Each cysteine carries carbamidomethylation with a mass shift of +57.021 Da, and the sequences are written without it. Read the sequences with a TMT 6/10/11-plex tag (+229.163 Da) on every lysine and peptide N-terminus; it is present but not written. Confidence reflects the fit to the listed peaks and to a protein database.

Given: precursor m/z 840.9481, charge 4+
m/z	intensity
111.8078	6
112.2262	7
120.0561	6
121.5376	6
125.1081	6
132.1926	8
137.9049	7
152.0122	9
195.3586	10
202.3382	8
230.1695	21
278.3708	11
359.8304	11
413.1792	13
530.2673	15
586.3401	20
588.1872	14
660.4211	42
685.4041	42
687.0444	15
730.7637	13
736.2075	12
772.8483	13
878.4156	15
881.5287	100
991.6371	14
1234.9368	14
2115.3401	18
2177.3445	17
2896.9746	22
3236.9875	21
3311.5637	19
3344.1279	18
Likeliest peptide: VQEVPVPNEACAYLFTPEWLQGINK
Posterior probability: 60%
Alternatives: -
Neutral mass: 3359.763 Da
Labelled peaks:
m/z 660.4211: y4
m/z 586.3401: b3
m/z 685.4041: b4
m/z 881.5287: b6
m/z 413.1792: int(PEW)
m/z 230.1695: cleaved tag

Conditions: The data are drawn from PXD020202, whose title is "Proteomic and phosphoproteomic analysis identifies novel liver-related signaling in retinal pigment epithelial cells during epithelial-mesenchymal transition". Material from Homo sapiens was analysed. Sample details: strain: hiPSC-derived retinal pigment epithelium (from IMR-90 fibroblast iPSCs); material: cells. The proteins had been digested by trypsin. Tandem mass spectra were obtained on Q Exactive. These are deconvoluted peaks, so an ion of higher charge, the precursor included, can appear at its 1+ m/z.